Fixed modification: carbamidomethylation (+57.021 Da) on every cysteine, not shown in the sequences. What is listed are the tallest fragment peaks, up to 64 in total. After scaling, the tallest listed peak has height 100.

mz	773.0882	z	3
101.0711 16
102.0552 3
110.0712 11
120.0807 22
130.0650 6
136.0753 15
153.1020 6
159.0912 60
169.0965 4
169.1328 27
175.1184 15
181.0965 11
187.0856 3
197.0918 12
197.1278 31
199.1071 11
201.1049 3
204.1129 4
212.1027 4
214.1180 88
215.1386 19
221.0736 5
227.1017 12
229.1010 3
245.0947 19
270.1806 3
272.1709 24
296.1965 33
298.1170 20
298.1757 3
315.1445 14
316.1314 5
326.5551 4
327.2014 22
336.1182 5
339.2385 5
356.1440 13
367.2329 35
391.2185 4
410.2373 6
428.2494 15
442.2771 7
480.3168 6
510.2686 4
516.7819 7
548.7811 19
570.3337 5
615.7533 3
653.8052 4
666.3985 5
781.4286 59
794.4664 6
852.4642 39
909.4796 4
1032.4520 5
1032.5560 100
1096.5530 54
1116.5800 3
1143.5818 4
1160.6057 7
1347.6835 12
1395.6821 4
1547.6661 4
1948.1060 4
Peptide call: VNITPVVALWQPM[+15.9949]APNQGLPR (0.99)
Modified residues: oxidation on M13
Formula: C105H169N29O28S
Precursor mass error: +0.7 ppm
Source protein: Klotho (KL, Q9UEF7)
Location: 629-649
Species: Homo sapiens
Precursor neutral mass: 2316.243 Da
Residues whose order the peaks leave open: V1-N2, P5-Q11, P12-M13, P15-N16, G18-L19
Peak identities:
101.0711,Imm-Q
159.0912,Imm-W
169.0965,int AP
169.1328,int PV-CO
175.1184,y1
181.0965,int TP-H2O
197.0918,b2-NH3
197.1278,int PV
199.1071,int TP
212.1027,int PN
214.1180,b2
215.1386,int IT
245.0947,int PM[+15.9949]
270.1806,int VVA
272.1709,y2
296.1965,int PVV
298.1757,int TPV
315.1445,int WQ
316.1314,int PM[+15.9949]A
327.2014,b3
367.2329,int PVVA
391.2185,y7 2+
410.2373,b4-H2O
428.2494,b4
442.2771,y4
480.3168,int PVVAL
510.2686,int PNQGL
516.7819,y10-CH4SO 2+
548.7811,y10 2+
570.3337,y5
666.3985,int PVVALW
781.4286,y7
852.4642,y8
1032.5560,y10-CH4SO
1096.5530,y10
1160.6057,y11-CH4SO

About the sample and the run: The sample material stems from Homo sapiens. Recorded for this sample: method: PRM, Q Exactive, gel band 75-150 kDa; material: recombinant human full-length alpha-Klotho protein (control). Peptides were produced with trypsin as the protease. Fragmentation | HCD.